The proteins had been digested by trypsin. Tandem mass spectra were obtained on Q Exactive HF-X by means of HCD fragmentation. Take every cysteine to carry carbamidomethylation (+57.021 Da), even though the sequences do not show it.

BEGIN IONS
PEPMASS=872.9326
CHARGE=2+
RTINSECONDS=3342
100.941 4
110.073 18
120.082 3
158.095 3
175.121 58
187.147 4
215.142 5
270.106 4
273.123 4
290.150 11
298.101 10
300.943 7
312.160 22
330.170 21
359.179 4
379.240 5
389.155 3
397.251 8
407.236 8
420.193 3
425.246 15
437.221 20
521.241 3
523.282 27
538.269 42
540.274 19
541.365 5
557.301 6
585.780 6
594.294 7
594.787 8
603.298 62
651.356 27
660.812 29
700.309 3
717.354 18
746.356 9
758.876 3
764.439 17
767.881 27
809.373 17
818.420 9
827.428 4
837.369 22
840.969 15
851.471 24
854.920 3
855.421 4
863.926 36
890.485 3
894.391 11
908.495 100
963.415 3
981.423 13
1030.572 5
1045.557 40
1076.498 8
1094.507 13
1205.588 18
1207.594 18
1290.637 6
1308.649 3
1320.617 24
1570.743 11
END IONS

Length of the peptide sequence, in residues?
A total of 15 residues.

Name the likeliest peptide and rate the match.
{"[Gln->pyro-Glu]-QVTLDCHGSLLTFDR": "99%"}

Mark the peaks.
175.121 y1 | 290.150 y2 | 437.221 y3 | 538.269 y4 | 651.356 y5 | 764.439 y6 | 851.471 y7 | 908.495 y8 | 1045.557 y9 | 523.282 y9++ | 1205.588 y10 | 603.298 y10++ | 1320.617 y11 | 660.812 y11++ | 717.354 y12++ | 767.881 y13++ | 312.160 b3 | 425.246 b4 | 540.274 b5 | 700.309 b6 | 837.369 b7 | 894.391 b8 | 981.423 b9 | 1094.507 b10 | 1207.594 b11 | 1308.649 b12 | 1570.743 b14 | 158.095 y1-NH3 | 273.123 y2-NH3 | 420.193 y3-NH3 | 521.241 y4-NH3 | 890.485 y8-H2O | 594.294 y10-H2O++ | 594.787 y10-NH3++ | 758.876 y13-H2O++ | 407.236 b4-H2O | 963.415 b9-H2O | 1076.498 b10-H2O | 1290.637 b12-H2O | 397.251 a4 | 809.373 a7 | 863.926 p-H2O++ | 187.147 internal-TL-CO | 215.142 internal-TL | 270.106 internal-CH-CO | 298.101 internal-CH | 330.170 internal-TLD | 389.155 internal-LDC | 110.073 imm(H) | 120.082 imm(F)

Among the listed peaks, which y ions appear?
y1, y2, y3, y4, y5, y6, y7, y8, y9, y10, y11, y12 and y13.

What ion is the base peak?
The peak at m/z 908.495 is y8: the last 8 residues (GSLLTFDR), charge 1+.

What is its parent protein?
Component of the preprotein translocase (yajC, A0A291BVQ8, Brochothrix thermosphacta), residues 59 to 73.